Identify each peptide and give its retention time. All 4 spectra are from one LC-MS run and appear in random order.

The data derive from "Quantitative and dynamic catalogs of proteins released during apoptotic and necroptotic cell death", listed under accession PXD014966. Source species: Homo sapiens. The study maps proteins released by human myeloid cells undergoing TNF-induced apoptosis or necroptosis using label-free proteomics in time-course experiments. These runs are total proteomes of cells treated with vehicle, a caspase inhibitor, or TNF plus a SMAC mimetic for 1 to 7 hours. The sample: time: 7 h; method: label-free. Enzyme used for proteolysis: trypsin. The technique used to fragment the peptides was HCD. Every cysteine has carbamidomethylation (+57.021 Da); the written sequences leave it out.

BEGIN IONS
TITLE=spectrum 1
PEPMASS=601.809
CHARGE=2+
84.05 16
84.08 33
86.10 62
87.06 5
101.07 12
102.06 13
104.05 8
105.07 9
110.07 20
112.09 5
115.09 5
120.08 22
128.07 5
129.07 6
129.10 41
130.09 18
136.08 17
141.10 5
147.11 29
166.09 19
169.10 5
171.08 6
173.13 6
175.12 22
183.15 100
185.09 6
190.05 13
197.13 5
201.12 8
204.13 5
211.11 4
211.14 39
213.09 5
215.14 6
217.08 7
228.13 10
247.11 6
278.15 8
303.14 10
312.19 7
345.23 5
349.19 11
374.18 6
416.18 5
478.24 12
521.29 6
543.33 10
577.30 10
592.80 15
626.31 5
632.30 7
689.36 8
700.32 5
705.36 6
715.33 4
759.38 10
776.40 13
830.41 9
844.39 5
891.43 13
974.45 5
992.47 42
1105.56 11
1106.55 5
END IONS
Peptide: PLTDAQVEAMK
Posterior probability: 0.99
Identified fragments: 84.05: E-H2O immonium | 84.08: K-NH3 immonium | 86.10: L/I immonium | 101.07: Q immonium | 102.06: E immonium | 104.05: M immonium | 129.10: y_1-H2O | 130.09: y_1-NH3 | 147.11: y_1 | 183.15: a_2 | 197.13: LT-H2O internal | 211.14: b_2 | 215.14: LT internal | 217.08: TD internal | 228.13: QV internal | 278.15: y_2 | 312.19: b_3 | 349.19: y_3 | 416.18: TDAQ internal | 478.24: y_4 | 577.30: y_5 | 592.80: prec-H2O 2+ | 626.31: b_6 | 705.36: y_6 | 759.38: y_7-NH3 | 776.40: y_7 | 891.43: y_8 | 974.45: y_9-H2O | 992.47: y_9 | 1105.56: y_10
Recorded at 46.0 min

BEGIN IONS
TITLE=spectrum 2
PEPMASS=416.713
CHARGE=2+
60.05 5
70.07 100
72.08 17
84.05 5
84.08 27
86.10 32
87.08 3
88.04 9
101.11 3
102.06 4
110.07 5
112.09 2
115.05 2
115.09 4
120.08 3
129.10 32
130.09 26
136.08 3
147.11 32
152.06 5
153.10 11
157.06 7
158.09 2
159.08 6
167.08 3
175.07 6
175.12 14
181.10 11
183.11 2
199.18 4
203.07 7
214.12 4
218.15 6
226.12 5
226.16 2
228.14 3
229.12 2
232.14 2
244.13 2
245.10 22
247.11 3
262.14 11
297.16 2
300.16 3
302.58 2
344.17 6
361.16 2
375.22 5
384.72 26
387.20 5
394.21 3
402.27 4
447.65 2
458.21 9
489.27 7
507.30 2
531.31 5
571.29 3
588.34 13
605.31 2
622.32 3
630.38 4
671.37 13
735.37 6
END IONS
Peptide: PM[Oxidation]VNLDK
Posterior probability: 0.90
Identified fragments: 70.07: P immonium | 72.08: V immonium | 84.08: K-NH3 immonium | 86.10: L/I immonium | 88.04: D immonium | 101.11: K immonium | 129.10: y_1-H2O | 130.09: y_1-NH3 | 147.11: y_1 | 181.10: b_2-CH4SO | 214.12: VN internal | 228.14: NL internal | 229.12: LD internal | 244.13: y_2-H2O | 245.10: b_2 | 247.11: M[Oxidation]V internal | 262.14: y_2 | 344.17: b_3 | 361.16: M[Oxidation]VN internal | 375.22: y_3 | 384.72: prec-CH4SO 2+ | 394.21: b_4-CH4SO | 458.21: b_4 | 489.27: y_4 | 507.30: b_5-CH4SO | 571.29: b_5 | 588.34: y_5 | 622.32: b_6-CH4SO | 671.37: y_6-CH4SO | 735.37: y_6
Recorded at 26.6 min

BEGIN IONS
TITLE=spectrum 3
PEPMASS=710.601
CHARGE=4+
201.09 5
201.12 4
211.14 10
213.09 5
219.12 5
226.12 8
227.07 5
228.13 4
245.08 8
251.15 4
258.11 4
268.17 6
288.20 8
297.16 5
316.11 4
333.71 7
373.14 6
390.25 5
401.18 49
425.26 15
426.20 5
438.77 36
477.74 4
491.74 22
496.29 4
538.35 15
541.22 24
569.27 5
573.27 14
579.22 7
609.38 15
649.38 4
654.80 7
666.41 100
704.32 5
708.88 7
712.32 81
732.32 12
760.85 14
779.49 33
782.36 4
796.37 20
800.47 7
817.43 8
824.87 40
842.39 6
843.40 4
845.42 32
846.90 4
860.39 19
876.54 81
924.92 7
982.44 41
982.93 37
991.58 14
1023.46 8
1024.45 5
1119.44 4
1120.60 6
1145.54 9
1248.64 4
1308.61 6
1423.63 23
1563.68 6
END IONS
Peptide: REDPAYLHYYDPAGAEDPLGAIHLR
Posterior probability: 0.99
Identified fragments: 201.09: AE internal | 211.14: PL internal | 213.09: DP internal | 226.12: PAG internal | 227.07: ED-H2O internal | 245.08: ED internal | 251.15: LH internal | 258.11: GAE internal | 268.17: PLG internal | 288.20: y_2 | 297.16: PAGA internal | 316.11: AED internal | 333.71: y_6 2+ | 373.14: GAED internal | 390.25: y_7 2+ | 401.18: b_3 | 425.26: y_3 | 426.20: PAGAE internal | 438.77: y_8 2+ | 491.74: b_8 2+ | 496.29: y_9 2+ | 538.35: y_4 | 541.22: PAGAED internal | 569.27: b_5 | 573.27: b_9 2+ | 579.22: HYYD internal | 609.38: y_5 | 649.38: y_6-NH3 | 654.80: b_10 2+ | 666.41: y_6 | 708.88: y_14 2+ | 712.32: b_11 2+ | 732.32: b_6 | 760.85: b_12 2+ | 779.49: y_7 | 796.37: b_13 2+ | 817.43: a_7 | 824.87: b_14 2+ | 845.42: b_7 | 860.39: b_15 2+ | 876.54: y_8 | 924.92: b_16 2+ | 982.44: b_17 2+ | 991.58: y_9 | 1120.60: y_10 | 1145.54: b_9 | 1308.61: b_10 | 1423.63: b_11
Recorded at 83.3 min

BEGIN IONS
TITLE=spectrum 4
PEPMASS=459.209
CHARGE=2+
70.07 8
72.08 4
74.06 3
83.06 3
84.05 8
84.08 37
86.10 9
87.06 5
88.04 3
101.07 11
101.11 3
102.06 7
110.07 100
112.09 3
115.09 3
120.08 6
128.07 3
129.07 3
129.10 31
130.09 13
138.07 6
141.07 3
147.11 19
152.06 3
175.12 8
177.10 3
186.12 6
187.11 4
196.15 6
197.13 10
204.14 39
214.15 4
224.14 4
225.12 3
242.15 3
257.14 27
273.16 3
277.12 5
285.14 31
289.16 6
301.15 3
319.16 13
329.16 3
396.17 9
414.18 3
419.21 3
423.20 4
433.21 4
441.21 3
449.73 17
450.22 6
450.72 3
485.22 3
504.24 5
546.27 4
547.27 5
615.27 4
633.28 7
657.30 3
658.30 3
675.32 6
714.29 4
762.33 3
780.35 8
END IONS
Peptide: HFEANN[Deamidated]GK
Posterior probability: 0.99
Identified fragments: 84.05: E-H2O immonium | 84.08: K-NH3 immonium | 87.06: N immonium | 101.11: K immonium | 102.06: E immonium | 110.07: H immonium | 120.08: F immonium | 129.10: y_1-H2O | 130.09: y_1-NH3 | 147.11: y_1 | 186.12: y_2-H2O | 187.11: y_2-NH3 | 204.14: y_2 | 257.14: a_2 | 277.12: FE internal | 285.14: b_2 | 301.15: y_3-H2O | 319.16: y_3 | 396.17: b_3-H2O | 414.18: b_3 | 433.21: y_4 | 485.22: b_4 | 504.24: y_5 | 615.27: y_6-H2O | 633.28: y_6 | 714.29: b_6 | 780.35: y_7
Recorded at 9.8 min